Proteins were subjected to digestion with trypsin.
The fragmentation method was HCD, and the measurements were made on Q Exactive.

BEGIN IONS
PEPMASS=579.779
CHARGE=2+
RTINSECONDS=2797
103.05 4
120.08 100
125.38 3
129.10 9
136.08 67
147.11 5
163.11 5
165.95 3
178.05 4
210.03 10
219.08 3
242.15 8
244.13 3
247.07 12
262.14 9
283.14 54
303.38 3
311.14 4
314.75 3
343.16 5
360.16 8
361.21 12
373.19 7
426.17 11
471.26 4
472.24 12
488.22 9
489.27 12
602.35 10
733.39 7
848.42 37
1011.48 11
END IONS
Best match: FYDMIQVDK (confidence 0.99)
Formula: C53H79N11O16S; Monoisotopic mass: 1157.5427 Da; Share of listed intensity explained: 92%; Bond coverage: 8 of 8; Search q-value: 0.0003
Fragment ions: 120.08 immonium F | 129.10 y1-H2O | 136.08 immonium Y | 147.11 y1 | 219.08 internal DM-CO | 242.15 internal IQ | 244.13 y2-H2O | 247.07 internal DM | 262.14 y2 | 283.14 a2 | 311.14 b2 | 343.16 internal QVD | 360.16 internal DMI | 361.21 y3 | 373.19 internal MIQ | 426.17 b3 | 471.26 y4-H2O | 472.24 y4-NH3 | 488.22 internal DMIQ | 489.27 y4 | 602.35 y5 | 733.39 y6 | 848.42 y7 | 1011.48 y8